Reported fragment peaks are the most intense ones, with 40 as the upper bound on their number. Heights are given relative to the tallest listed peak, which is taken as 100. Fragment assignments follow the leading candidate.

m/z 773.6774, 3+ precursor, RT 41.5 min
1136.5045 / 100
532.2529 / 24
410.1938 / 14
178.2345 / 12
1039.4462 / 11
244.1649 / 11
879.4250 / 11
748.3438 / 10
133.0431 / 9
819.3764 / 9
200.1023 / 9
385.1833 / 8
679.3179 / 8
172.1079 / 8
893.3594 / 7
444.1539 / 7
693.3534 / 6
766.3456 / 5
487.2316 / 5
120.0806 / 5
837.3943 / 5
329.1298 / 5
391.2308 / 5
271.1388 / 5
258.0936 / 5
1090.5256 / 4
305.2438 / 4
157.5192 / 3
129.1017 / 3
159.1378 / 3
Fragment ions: y2 +PK 244.1649; y3 +F 391.2308; y6 +QSS 693.3534; y8 +AD 879.4250; y9 +C[Carbamidomethyl] 1039.4462; y10 +P 1136.5045; b2 +[Carbamidomethyl]-AA 200.1023; b3 +A 271.1388; b4 +N 385.1833; b5 +F 532.2529; b6 +F 679.3179; b7 +S 766.3456; b8 +A 837.3943; y1-H2O 129.1017; b7-H2O 748.3438; b8-H2O 819.3764; a2 172.1079; internal PC[Carbamidomethyl]A 329.1298; internal PC[Carbamidomethyl]AD 444.1539; immonium F 120.0806; immonium C(cam) 133.0431
Sequence: [Carbamidomethyl]-AAANFFSASC[Carbamidomethyl]VPC[Carbamidomethyl]ADQSSFPK (0.75) or other (0.25)

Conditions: Sample conditions: material: bovine serum albumin protein. Peptides were generated by digestion with trypsin. Fragmentation was carried out by HCD.